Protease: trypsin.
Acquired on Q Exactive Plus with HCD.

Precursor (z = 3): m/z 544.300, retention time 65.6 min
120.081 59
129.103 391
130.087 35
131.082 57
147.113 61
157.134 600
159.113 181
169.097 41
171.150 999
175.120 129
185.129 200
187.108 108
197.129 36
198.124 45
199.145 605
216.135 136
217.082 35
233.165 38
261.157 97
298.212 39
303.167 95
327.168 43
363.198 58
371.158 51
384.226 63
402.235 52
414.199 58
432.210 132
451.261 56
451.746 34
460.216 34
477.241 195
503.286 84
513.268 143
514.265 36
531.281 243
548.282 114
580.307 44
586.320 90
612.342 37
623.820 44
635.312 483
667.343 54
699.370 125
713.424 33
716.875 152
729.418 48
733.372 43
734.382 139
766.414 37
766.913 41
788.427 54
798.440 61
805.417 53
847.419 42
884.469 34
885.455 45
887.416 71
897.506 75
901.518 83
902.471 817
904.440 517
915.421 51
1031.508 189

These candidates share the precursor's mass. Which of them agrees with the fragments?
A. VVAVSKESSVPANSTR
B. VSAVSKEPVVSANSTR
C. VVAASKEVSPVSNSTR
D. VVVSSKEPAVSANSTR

Option D: VVVSSKEPAVSANSTR.

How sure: confident
Peak assignments:
175.120 → y1
363.198 → y3
477.241 → y4
548.282 → y5
635.312 → y6
734.382 → y7
805.417 → y8
902.471 → y9
451.746 → y9++
1031.508 → y10
580.307 → y11++
623.820 → y12++
667.343 → y13++
716.875 → y14++
766.414 → y15++
199.145 → b2
298.212 → b3
729.418 → b7
897.506 → b9
460.216 → y4-NH3
884.469 → y9-H2O
885.455 → y9-NH3
171.150 → a2
159.113 → internal VS-CO
169.097 → internal PA
187.108 → internal VS
198.124 → internal SK-H2O
216.135 → internal SK
303.167 → internal SSK
402.235 → internal VSSK
432.210 → internal SSKE
766.913 → y15++ isotope
Likely interfering peptide: AIGNTELENK, 2+, precursor 544.79. Ions: y1 147.113, b2 185.129, y2 261.157, y4 503.286, b7 699.370, y6 733.372, y7 847.419, y8 904.440